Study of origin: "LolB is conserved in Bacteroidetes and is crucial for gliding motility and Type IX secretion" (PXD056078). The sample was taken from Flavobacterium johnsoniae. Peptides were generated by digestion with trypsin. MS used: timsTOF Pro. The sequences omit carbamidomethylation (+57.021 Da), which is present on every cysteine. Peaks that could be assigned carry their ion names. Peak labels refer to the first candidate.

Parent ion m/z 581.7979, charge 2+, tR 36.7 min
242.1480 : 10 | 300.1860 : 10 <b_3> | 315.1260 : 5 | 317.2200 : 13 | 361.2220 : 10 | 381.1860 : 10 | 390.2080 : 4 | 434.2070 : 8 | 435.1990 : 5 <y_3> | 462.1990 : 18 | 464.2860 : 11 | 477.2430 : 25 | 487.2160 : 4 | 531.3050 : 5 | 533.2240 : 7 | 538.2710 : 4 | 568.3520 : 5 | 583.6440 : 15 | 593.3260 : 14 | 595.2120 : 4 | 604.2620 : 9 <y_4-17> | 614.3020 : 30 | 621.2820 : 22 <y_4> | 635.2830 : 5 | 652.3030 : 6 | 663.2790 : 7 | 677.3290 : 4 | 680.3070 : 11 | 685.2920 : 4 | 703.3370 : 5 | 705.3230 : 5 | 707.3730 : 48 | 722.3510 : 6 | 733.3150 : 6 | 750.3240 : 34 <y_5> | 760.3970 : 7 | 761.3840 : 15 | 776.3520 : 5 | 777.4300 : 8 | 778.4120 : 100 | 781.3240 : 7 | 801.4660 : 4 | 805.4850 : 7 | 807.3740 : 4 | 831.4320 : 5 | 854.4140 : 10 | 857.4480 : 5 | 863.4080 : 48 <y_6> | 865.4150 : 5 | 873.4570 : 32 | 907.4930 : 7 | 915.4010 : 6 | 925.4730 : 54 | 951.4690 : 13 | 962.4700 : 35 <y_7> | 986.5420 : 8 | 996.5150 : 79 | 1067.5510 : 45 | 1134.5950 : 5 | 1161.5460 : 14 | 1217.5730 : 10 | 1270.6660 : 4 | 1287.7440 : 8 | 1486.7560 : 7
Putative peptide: SLVIEWCQK [confident]
Mods: only the fixed ones | Chemical formula: C52H83N13O15S | Calculated mass: 1161.5852 Da | Share of listed intensity explained: 17% | Organism: Flavobacterium johnsoniae